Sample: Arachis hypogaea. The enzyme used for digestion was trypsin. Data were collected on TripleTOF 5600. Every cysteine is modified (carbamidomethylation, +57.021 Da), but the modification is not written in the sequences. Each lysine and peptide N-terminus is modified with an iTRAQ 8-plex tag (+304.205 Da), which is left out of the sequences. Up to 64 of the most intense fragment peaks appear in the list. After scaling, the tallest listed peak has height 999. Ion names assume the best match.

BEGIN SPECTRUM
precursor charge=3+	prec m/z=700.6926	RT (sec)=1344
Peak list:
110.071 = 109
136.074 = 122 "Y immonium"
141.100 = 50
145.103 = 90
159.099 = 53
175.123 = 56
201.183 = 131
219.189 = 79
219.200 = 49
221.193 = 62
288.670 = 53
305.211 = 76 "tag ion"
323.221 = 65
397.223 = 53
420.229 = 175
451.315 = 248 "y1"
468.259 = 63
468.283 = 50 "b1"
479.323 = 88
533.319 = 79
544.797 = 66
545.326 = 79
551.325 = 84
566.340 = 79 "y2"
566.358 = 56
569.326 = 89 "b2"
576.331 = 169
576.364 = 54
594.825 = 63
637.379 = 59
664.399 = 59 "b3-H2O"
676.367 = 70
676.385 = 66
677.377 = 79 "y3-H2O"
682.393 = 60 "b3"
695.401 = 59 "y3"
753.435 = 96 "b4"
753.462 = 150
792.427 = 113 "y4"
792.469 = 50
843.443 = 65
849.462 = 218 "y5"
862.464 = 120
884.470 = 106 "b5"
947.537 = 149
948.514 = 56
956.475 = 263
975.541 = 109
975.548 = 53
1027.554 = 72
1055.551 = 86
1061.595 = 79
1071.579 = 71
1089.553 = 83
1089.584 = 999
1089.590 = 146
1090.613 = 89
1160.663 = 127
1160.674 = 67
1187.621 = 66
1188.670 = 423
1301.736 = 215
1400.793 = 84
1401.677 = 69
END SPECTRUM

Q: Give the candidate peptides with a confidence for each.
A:
#1 YTIAMM(ox)GYGPEDK - very likely
#2 YTIAM(ox)MGYGPEDK - long shot
Too few site-determining ions to place the modification firmly.

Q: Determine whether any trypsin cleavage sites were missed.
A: No site was missed.